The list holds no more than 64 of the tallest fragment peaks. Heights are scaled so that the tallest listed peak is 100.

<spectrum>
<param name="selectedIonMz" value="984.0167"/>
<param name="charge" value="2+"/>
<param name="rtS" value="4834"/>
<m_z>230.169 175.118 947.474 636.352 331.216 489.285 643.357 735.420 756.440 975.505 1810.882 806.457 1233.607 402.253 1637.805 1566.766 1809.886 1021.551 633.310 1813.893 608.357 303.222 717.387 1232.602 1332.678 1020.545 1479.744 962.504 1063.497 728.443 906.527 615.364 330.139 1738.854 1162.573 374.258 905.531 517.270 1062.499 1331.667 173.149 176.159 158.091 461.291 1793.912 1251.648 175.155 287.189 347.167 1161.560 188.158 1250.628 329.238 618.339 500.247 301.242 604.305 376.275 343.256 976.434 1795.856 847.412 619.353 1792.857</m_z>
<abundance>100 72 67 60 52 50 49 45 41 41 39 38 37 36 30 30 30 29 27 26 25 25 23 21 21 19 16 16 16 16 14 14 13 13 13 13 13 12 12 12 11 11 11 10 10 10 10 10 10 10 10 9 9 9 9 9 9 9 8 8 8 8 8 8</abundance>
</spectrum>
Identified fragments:
y1-NH3	158.091
y1	175.118
cleaved tag	230.169
a1	303.222
y3-NH3	330.139
b1	331.216
y3	347.167
a2	374.258
b2	402.253
a3	461.291
b3	489.285
y5-NH3	500.247
y5	517.270
y6	604.305
a4	608.357
b4-H2O	618.339
b4	636.352
y7	717.387
b5	735.420
b6	806.457
b7	905.531
b7 isotope	906.527
y9	947.474
p-NH3(2+)	975.505
b8	1020.545
y10	1062.499
y10 isotope	1063.497
y11	1161.560
y12	1232.602
b10	1250.628
y13	1331.667
Best candidate: (tmt)-TASFVAVDTELSGLGDR (99%)
Modified residues: a TMT 6/10/11-plex tag on the N-terminus | Theoretical neutral mass: 1966.0210 Da | Mass error: -1.1 ppm | Protein match: Target of EGR1 protein 1 (Toe1, Q9D2E2) | Taxon: Mus musculus | Stretches of unproven order: T9-E10, G13-L14, G15-D16

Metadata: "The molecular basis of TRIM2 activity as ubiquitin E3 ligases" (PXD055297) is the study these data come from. Species listed for the study: Homo sapiens and Mus musculus. The study identifies ubiquitination substrates of the E3 ligase TRIM2 with ubiquitin-specific proximity labelling and TMT proteomics in transfected HEK293-T cells, maps TMEM106B ubiquitination sites and interactors, and profiles the full proteome of wild type versus TRIM2/TRIM3 double knockout mouse stem cell-derived neurons. Recorded for this sample: method: TMT isobaric labelling, high pH reversed-phase fractionation, nanoLC-MS/MS DDA; fraction: fraction 10. The sample was digested using trypsin. Fragmentation by HCD.